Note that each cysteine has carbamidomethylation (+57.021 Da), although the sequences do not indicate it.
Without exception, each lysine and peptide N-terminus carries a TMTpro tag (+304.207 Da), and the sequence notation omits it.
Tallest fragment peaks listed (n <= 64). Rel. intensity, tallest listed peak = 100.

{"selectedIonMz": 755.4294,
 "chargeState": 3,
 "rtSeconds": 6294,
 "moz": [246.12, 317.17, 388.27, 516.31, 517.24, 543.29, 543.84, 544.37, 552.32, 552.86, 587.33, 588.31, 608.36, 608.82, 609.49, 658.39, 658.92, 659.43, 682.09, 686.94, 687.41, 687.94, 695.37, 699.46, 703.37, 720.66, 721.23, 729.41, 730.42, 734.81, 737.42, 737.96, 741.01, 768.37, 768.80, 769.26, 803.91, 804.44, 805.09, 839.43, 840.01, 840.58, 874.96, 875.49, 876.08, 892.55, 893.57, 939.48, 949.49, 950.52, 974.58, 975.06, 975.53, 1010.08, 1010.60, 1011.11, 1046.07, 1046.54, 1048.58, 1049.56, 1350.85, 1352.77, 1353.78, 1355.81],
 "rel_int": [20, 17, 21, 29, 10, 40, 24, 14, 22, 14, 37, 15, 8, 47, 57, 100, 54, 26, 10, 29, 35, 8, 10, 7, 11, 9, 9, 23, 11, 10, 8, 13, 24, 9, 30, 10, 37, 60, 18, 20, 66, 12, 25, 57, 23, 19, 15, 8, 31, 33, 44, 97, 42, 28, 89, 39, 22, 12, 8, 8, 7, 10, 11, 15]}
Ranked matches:
#1 PAAPLTTFLVGYAAAQAAAR | 99%
Modifications: only the fixed ones | Elemental formula: C98[13C]7H167N25[15N]2O28 | Mass error: +0.6 ppm | Protein match: Molybdopterin-guanine dinucleotide biosynthesis protein MobA (KY5_4123, A0A291QBQ7) | Taxon: Streptomyces formicae | Observed mass: 2263.266 Da | Residues the ladder does not order: P1-F8
Fragment matches:
y2 246.12
y3 317.17
y4 388.27
y5 516.31
y5 isotope 517.24
b8++ 552.32
y6 587.33
y6 isotope 588.31
y7 658.39
b11++ 687.41
y8 729.41
y8 isotope 730.42
b5-NH3 737.42
b12++ 768.80
b13++ 804.44
b14++ 839.43
b15++ 875.49
y9 892.55
b16++ 939.48
y10 949.49
b17++ 974.58
b18++ 1010.08
b19++ 1046.07
y11 1048.58

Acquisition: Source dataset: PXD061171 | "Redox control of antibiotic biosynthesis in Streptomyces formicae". Sampled organism(s): Streptomyces formicae. The sample: material: whole-cell biomass; medium: SFM agar; time: 5 days growth. Protease used: trypsin. Acquired on Orbitrap Eclipse with CID. Low-resolution MS/MS; allow 0.5 m/z on fragment masses.